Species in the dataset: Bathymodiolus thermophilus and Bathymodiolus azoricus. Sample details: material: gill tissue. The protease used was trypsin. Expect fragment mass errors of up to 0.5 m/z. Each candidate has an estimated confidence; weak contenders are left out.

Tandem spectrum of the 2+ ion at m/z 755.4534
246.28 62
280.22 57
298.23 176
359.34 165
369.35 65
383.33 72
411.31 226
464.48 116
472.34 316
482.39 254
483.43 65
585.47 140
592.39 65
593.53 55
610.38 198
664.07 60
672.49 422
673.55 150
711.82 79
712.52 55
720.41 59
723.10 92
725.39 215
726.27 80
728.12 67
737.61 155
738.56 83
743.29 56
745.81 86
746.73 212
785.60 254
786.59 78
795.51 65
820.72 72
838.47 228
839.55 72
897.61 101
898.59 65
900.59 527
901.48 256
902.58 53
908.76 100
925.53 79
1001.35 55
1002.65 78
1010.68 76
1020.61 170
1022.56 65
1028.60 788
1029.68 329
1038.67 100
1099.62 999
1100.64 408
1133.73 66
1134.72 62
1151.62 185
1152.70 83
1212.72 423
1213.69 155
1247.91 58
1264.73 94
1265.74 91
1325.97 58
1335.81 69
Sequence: SPILAQDLSLLIAR - near certain, 99%
Mods: none; Formula: C68H120N18O20; Precursor mass error: -0.3 ppm; Matched intensity: 82%; Bonds covered: 12 of 13; Stretches of unproven order: S1-P2
Fragment matches: 246.28 y2, 280.22 b3-H2O, 298.23 b3, 359.34 y3, 383.33 a4, 411.31 b4, 472.34 y4, 482.39 b5, 483.43 b5 13C, 585.47 y5, 592.39 b6-H2O, 610.38 b6, 672.49 y6, 673.55 y6 13C, 725.39 b7, 726.27 b7 13C, 746.73 p-H2O^2, 785.60 y7, 786.59 y7 13C, 838.47 b8, 839.55 b8 13C, 900.59 y8, 901.48 y8 13C, 925.53 b9, 1020.61 b10-H2O, 1028.60 y9, 1029.68 y9 13C, 1038.67 b10, 1099.62 y10, 1100.64 y10 13C, 1133.73 b11-H2O, 1151.62 b11, 1152.70 b11 13C, 1212.72 y11, 1213.69 y11 13C, 1264.73 b12, 1265.74 b12 13C, 1325.97 y12, 1335.81 b13